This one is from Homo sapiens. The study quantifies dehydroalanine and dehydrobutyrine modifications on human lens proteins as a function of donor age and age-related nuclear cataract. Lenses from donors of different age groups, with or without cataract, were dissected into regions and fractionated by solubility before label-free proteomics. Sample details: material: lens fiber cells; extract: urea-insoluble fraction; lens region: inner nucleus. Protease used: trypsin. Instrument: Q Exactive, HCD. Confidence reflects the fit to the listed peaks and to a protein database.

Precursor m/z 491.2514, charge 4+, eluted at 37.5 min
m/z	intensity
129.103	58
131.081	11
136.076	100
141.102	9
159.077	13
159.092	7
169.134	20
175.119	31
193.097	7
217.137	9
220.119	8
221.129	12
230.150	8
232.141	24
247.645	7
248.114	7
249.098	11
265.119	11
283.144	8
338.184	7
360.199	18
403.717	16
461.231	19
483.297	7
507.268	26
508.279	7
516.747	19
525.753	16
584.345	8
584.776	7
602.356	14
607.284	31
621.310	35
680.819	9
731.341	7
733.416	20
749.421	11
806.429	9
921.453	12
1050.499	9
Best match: TGTKITFYEDK[Carbamidomethyl]NFQGR
Conf.: probable, 90%
Chemical formula: C87H132N24O28 | Calculated mass: 1960.9643 Da | Error: +6.2 ppm | Bond coverage: 12 of 15 | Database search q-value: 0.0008 | Protein: Gamma-crystallin S (CRYGS, P22914) | Position in protein: 4-19 | Neutral mass: 1960.976 Da | Order not fixed by the main ion series: T1-G2, T3-I5
What each peak is: a2 at 131.08; imm. Y at 136.08; b2 at 159.08; y1 at 175.12; internal TK at 230.15; y2 at 232.14; y3 at 360.20; y6++ at 403.72; y7++ at 461.23; b5-H2O at 483.30; y4 at 507.27; y8-H2O++ at 516.75; y8++ at 525.75; b6-H2O at 584.35; b6 at 602.36; y9++ at 607.28; y5 at 621.31; y10++ at 680.82; y11++ at 731.34; b7 at 749.42; y6 at 806.43; y7 at 921.45; y8 at 1050.50